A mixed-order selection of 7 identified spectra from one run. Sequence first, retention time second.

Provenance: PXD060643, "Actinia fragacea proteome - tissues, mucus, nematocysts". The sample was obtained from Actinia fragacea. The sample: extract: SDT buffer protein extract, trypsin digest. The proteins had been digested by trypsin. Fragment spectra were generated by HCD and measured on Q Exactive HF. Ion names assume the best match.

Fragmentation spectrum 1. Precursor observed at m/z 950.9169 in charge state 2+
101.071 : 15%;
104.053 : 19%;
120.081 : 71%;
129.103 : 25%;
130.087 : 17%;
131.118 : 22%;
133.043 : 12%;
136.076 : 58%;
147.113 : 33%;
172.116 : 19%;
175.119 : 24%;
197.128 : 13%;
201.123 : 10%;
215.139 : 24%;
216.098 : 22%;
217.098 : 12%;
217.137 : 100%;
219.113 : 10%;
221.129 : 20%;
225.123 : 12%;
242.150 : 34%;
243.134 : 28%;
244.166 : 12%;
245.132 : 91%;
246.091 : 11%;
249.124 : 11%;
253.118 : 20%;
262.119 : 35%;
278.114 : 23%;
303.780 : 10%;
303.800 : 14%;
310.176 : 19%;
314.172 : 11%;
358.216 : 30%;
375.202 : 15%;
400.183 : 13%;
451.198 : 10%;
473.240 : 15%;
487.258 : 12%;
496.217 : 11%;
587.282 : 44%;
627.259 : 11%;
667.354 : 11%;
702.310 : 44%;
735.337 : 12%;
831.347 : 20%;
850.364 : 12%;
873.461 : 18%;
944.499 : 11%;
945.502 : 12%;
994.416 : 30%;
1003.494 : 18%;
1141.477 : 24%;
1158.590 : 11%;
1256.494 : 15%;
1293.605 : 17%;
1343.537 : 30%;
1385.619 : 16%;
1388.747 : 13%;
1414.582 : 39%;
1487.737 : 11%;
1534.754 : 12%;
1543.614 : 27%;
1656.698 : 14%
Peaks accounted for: 147.113 -> y1, 310.176 -> y2, 473.240 -> y3, 587.282 -> y4, 702.310 -> y5, 831.347 -> y6, 994.416 -> y7, 1141.477 -> y8, 1343.537 -> y10, 1414.582 -> y11, 1543.614 -> y12, 1656.698 -> y13, 245.132 -> b2, 358.216 -> b3, 487.258 -> b4, 129.103 -> y1-18, 130.087 -> y1-17, 217.137 -> a2, 215.139 -> LE-28 internal, 225.123 -> LE-18 internal, 243.134 -> LE internal, 278.114 -> NY internal, 314.172 -> LEA internal, 104.053 -> imm. M, 120.081 -> imm. F, 136.076 -> imm. Y
Match: MLLEASDFYEN[+0.9840]NYYK - 0.90; else MLLEASDFYENN[+0.9840]YYK - 0.05
These differ only in where the modification sits.
Eluted at 64.7 min

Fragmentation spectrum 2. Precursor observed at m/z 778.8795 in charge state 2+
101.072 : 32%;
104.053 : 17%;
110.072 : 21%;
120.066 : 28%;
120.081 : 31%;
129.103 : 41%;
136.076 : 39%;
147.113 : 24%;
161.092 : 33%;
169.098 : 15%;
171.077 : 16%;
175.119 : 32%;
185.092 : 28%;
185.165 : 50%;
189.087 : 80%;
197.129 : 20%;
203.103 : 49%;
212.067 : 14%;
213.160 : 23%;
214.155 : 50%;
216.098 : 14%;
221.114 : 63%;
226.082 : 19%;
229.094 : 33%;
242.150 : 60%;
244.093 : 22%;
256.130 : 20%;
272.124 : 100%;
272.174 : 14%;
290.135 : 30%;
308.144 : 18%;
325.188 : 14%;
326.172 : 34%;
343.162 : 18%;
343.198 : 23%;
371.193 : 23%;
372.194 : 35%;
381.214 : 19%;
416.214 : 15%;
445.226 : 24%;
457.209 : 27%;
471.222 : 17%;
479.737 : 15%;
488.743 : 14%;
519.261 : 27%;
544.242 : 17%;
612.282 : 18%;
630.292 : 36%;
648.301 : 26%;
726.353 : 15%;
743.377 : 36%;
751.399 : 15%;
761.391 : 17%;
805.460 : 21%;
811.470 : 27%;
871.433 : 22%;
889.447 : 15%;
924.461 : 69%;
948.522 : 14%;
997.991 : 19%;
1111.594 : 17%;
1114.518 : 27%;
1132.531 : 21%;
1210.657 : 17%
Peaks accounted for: 120.066 -> y1, 221.114 -> y2, 308.144 -> y3, 242.150 -> b2, 343.198 -> b3, 648.301 -> b6, 761.391 -> b7, 889.447 -> b8, 203.103 -> y2-18, 290.135 -> y3-18, 325.188 -> b3-18, 326.172 -> b3-17, 457.209 -> b4-17, 544.242 -> b5-17, 630.292 -> b6-18, 743.377 -> b7-18, 871.433 -> b8-18, 1132.531 -> b11-18, 101.072 -> a1, 214.155 -> a2, 416.214 -> SSIQ internal, 104.053 -> imm. M
Match: QLTMSSIQSSSVSTT - 0.99
Eluted at 48.4 min

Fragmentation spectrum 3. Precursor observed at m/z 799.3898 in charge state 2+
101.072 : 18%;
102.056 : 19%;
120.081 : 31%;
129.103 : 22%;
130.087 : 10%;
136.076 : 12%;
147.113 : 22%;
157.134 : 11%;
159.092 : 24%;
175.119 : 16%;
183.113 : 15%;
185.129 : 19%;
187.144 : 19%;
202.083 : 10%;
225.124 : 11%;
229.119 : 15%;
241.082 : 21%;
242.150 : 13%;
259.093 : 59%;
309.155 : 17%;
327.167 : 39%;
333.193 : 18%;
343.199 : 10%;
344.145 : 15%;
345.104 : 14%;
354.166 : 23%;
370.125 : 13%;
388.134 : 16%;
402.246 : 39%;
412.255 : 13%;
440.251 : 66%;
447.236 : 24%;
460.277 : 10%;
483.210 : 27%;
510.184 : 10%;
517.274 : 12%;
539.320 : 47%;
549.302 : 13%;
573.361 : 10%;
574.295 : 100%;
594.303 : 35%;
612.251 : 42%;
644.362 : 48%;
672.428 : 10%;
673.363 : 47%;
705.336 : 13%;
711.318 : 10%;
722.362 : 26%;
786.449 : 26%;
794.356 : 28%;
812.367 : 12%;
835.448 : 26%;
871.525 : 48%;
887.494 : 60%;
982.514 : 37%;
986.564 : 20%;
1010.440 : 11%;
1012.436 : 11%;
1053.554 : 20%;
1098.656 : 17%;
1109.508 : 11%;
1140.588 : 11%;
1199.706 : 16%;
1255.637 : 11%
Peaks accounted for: 147.113 -> y1, 333.193 -> y2, 447.236 -> y3, 594.303 -> y4, 722.362 -> y5, 835.448 -> y6, 982.514 -> y7, 1053.554 -> y8, 1140.588 -> y9, 229.119 -> b2, 344.145 -> b3, 129.103 -> y1-18, 130.087 -> y1-17, 705.336 -> y5-17, 345.104 -> N[+0.9840]DN internal, 101.072 -> imm. Q, 120.081 -> imm. F, 159.092 -> imm. W
Match: LN[+0.9840]DNSAFLQFNWK - 0.99
Eluted at 73.8 min

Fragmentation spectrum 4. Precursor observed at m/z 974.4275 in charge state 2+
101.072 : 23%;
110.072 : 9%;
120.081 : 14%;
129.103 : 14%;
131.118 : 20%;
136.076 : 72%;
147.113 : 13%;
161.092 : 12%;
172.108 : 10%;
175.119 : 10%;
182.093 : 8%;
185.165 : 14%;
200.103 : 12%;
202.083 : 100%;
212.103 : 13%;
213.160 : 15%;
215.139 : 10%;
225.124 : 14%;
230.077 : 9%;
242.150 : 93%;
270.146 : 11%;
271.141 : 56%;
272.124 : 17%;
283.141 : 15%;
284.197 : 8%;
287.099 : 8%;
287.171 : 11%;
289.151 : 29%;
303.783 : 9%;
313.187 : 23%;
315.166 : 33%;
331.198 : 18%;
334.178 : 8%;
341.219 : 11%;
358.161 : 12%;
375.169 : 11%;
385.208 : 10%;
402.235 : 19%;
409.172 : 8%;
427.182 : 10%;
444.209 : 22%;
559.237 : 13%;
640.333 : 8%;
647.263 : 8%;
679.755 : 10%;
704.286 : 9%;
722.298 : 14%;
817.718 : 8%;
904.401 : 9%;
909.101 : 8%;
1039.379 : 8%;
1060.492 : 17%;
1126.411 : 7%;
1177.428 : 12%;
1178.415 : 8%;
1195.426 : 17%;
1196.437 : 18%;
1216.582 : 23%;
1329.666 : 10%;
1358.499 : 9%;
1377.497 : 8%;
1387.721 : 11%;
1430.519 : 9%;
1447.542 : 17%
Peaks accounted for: 161.092 -> y2, 289.151 -> y3, 402.235 -> y4, 202.083 -> b2, 315.166 -> b3, 444.209 -> b4, 559.237 -> b5, 722.298 -> b6, 1039.379 -> b9, 1126.411 -> b10, 1447.542 -> b13, 271.141 -> y3-18, 272.124 -> y3-17, 385.208 -> y4-17, 427.182 -> b4-17, 704.286 -> b6-18, 1358.499 -> b12-18, 1430.519 -> b13-17, 287.171 -> a3, 172.108 -> QA-28 internal, 185.165 -> VL-28 internal, 200.103 -> QA internal, 213.160 -> VL internal, 242.150 -> LQ internal, 284.197 -> AVL internal, 313.187 -> LQA internal, 334.178 -> YAV internal, 341.219 -> VLQ internal, 358.161 -> IED internal, 409.172 -> SSYA internal, 101.072 -> imm. Q, 136.076 -> imm. Y
Match: SNIEDYDDSSSYAVLQAA - 0.99
Eluted at 65.0 min

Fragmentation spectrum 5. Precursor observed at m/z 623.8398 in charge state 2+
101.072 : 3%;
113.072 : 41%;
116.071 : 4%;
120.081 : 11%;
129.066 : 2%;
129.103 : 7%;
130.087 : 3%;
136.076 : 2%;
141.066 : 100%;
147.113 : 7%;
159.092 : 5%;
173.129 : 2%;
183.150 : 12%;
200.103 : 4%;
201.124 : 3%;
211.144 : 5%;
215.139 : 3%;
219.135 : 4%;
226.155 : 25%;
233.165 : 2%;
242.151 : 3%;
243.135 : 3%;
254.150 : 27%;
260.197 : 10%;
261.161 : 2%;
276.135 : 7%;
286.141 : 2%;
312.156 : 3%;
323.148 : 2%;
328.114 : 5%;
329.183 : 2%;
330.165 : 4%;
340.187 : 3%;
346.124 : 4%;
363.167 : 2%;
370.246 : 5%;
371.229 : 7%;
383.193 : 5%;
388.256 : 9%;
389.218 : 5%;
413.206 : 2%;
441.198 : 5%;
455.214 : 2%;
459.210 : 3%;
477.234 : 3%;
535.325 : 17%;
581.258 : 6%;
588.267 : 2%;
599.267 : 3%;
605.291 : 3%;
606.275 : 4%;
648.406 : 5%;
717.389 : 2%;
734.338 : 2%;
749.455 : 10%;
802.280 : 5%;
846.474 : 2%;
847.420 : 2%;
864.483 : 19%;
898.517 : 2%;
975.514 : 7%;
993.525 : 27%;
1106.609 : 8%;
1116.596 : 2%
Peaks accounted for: 147.113 -> y1, 260.197 -> y2, 388.256 -> y3, 535.325 -> y4, 648.406 -> y5, 749.455 -> y6, 864.483 -> y7, 993.525 -> y8, 1106.609 -> y9, 141.066 -> b1, 254.150 -> b2, 383.193 -> b3, 599.267 -> b5, 129.103 -> y1-18, 130.087 -> y1-17, 370.246 -> y3-18, 371.229 -> y3-17, 846.474 -> y7-18, 975.514 -> y8-18, 581.258 -> b5-18, 113.072 -> a1, 226.155 -> a2, 215.139 -> TL internal, 233.165 -> LF-28 internal, 242.151 -> QL internal, 243.135 -> IE internal, 261.161 -> LF internal, 276.135 -> FQ internal, 312.156 -> DTL-18 internal, 328.114 -> EDT-18 internal, 330.165 -> DTL internal, 346.124 -> EDT internal, 389.218 -> LFQ internal, 459.210 -> IEDT internal, 477.234 -> DTLF internal, 101.072 -> imm. Q, 120.081 -> imm. F
Match: [+43.0058]-PIEDTLFQLK - 0.85; else other - 0.15
Eluted at 76.5 min

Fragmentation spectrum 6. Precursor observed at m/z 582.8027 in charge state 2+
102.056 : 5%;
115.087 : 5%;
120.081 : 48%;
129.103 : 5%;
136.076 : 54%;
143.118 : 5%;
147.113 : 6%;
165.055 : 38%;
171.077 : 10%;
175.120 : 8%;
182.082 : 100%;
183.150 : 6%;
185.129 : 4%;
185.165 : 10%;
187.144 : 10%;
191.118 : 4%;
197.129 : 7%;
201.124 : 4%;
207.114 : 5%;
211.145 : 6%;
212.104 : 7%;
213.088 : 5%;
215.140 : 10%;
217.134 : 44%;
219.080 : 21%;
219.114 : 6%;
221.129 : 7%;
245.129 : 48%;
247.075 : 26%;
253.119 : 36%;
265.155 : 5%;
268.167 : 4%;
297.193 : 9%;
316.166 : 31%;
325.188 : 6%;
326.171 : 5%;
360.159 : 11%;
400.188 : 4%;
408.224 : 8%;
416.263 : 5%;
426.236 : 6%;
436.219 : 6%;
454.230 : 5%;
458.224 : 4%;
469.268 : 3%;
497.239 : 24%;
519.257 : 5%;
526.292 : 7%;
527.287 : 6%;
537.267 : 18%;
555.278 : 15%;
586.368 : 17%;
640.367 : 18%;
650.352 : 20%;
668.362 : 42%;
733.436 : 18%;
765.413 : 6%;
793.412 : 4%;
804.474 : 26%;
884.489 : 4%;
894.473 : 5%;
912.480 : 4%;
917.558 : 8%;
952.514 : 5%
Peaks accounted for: 182.082 -> y1, 253.119 -> y2, 400.188 -> y3, 497.239 -> y4, 215.140 -> b2, 458.224 -> b5, 555.278 -> b6, 668.362 -> b7, 765.413 -> b8, 912.480 -> b9, 197.129 -> b2-18, 326.171 -> b3-18, 537.267 -> b6-18, 650.352 -> b7-18, 894.473 -> b9-18, 187.144 -> a2, 527.287 -> a6, 640.367 -> a7, 884.489 -> a9, 183.150 -> PL-28 internal, 191.118 -> FA-28 internal, 211.145 -> PL internal, 212.104 -> GGP internal, 217.134 -> PF-28 internal, 219.114 -> FA internal, 245.129 -> PF internal, 268.167 -> GPL internal, 316.166 -> PFA internal, 325.188 -> GGPL internal, 102.056 -> imm. E, 120.081 -> imm. F, 136.076 -> imm. Y
Match: ITEGGPLPFAY - 0.99
Eluted at 71.2 min

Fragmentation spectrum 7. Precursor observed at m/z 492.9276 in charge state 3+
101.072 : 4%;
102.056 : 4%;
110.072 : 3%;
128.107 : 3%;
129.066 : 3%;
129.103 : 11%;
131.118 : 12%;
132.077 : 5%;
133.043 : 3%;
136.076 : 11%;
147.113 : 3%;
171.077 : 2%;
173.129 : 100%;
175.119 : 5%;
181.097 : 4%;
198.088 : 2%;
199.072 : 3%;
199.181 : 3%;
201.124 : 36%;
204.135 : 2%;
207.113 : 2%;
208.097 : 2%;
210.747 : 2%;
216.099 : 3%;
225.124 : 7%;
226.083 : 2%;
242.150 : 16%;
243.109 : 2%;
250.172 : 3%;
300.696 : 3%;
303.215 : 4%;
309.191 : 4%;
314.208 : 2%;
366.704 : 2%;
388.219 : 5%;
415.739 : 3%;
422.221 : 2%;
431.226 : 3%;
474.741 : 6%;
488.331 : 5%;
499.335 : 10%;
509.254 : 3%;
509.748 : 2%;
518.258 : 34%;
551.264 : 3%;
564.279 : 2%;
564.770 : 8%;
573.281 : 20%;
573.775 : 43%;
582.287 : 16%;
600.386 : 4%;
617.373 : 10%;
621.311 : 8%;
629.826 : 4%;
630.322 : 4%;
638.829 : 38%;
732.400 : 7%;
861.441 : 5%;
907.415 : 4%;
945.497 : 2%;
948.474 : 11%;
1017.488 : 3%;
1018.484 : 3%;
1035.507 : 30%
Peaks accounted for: 147.113 -> y1, 303.215 -> y2, 488.331 -> y3, 617.373 -> y4, 309.191 -> y4^2+, 732.400 -> y5, 366.704 -> y5^2+, 861.441 -> y6, 431.226 -> y6^2+, 948.474 -> y7, 474.741 -> y7^2+, 1035.507 -> y8, 518.258 -> y8^2+, 582.287 -> y9^2+, 638.829 -> y10^2+, 201.124 -> b2, 314.208 -> b3, 129.103 -> y1-18, 422.221 -> y6-18^2+, 1017.488 -> y8-18, 1018.484 -> y8-17, 509.254 -> y8-18^2+, 509.748 -> y8-17^2+, 573.281 -> y9-18^2+, 573.775 -> y9-17^2+, 629.826 -> y10-18^2+, 630.322 -> y10-17^2+, 173.129 -> a2, 198.088 -> QS-18 internal, 216.099 -> QS internal, 242.150 -> LQ internal, 101.072 -> imm. Q, 102.056 -> imm. E
Match: SLLQSSEDEK[+57.0215]RK - 0.90
Eluted at 9.4 min